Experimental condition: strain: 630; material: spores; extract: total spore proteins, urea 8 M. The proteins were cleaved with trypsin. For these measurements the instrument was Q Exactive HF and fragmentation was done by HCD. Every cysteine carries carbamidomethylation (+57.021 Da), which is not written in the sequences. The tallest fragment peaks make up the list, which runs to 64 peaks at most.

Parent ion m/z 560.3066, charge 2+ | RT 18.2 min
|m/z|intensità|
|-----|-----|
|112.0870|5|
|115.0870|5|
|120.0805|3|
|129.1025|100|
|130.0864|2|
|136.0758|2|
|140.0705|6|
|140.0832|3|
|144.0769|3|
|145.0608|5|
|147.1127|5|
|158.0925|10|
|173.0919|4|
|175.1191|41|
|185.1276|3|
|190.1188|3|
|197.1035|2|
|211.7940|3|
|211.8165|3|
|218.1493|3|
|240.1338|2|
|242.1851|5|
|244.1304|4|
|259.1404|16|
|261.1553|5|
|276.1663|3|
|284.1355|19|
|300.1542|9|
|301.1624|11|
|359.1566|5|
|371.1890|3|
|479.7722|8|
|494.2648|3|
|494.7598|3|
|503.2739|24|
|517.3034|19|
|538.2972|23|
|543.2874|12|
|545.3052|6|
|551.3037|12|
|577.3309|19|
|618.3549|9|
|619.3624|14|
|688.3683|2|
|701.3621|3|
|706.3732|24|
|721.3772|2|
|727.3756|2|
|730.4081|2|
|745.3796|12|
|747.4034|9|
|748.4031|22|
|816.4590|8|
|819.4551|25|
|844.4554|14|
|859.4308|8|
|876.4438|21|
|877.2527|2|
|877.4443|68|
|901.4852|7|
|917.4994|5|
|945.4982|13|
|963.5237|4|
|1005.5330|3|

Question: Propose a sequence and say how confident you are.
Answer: SGRIETTVTR
Confidence in the match: highly likely
Runners-up: none

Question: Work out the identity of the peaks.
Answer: 175.1191 [y1], 276.1663 [y2], 577.3309 [y5], 706.3732 [y6], 819.4551 [y7], 145.0608 [b2], 301.1624 [b3], 543.2874 [b5], 745.3796 [b7], 844.4554 [b8], 945.4982 [b9], 158.0925 [y1-NH3], 259.1404 [y2-NH3], 688.3683 [y6-H2O], 479.7722 [y8-NH3++], 284.1355 [b3-NH3], 727.3756 [b7-H2O], 816.4590 [a8], 917.4994 [a9], 551.3037 [p-H2O++], 112.0870 [immonium R-NH3]

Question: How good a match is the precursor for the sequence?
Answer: Expected m/z 560.3095; deviation -5.1 ppm.

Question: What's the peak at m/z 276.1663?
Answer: m/z 276.1663, ion y2, the last 2 residues (TR), charge 1+.

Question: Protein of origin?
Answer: Large ribosomal subunit protein bL17 (rplQ, Q18CI8), residues 28 to 37.